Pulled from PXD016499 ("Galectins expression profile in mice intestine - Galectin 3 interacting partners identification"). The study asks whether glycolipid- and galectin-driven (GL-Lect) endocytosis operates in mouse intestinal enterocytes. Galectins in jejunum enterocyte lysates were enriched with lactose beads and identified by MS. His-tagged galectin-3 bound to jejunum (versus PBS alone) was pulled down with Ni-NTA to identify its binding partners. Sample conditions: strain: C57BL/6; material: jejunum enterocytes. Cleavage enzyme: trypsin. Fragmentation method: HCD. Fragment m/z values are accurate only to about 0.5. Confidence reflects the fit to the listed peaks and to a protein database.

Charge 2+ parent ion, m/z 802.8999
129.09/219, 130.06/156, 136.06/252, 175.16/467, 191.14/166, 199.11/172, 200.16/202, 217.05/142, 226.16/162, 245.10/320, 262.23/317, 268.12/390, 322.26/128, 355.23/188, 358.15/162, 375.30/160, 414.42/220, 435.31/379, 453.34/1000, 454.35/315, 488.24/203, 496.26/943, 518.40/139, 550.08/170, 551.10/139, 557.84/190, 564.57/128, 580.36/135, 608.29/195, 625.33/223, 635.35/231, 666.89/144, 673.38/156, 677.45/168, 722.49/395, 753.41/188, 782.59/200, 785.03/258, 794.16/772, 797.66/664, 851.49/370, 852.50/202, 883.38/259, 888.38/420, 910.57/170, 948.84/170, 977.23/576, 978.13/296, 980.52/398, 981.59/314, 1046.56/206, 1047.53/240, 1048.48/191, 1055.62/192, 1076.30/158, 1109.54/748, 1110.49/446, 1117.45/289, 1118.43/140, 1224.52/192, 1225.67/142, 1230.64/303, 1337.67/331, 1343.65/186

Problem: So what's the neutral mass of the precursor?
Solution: By the relation M = (m/z − 1.00728) × 2, M is 1603.785 Da.

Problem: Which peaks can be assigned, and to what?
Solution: y1 (175.16); y2-NH3 (245.10); y2 (262.23); b2 (268.12); y3-NH3 (358.15); y3 (375.30); y4 (488.24); b4 (496.26); b5-NH3 (608.29); b5 (625.33); y5 (635.35); y6 (722.49); prec-H2O(2+) (794.16); y7 (851.49); y7 isotope (852.50); b7 (883.38); y8 (980.52); y8 isotope (981.59); y9 (1109.54); y9 isotope (1110.49); b9 (1117.45); b9 isotope (1118.43); y10 (1224.52); y10 isotope (1225.67); b10 (1230.64); y11 (1337.67); b11 (1343.65)

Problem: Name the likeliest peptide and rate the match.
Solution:
- [Gln->pyro-Glu]-QRLDEEESFLLSR | 99%

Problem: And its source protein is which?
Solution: E3 ubiquitin-protein ligase TRIM31 (Trim31, Q8R0K2), residues 189 to 201.

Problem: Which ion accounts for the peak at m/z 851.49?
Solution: The m/z 851.49 peak is y7, meaning the last 7 residues (ESFLLSR), charge 1+.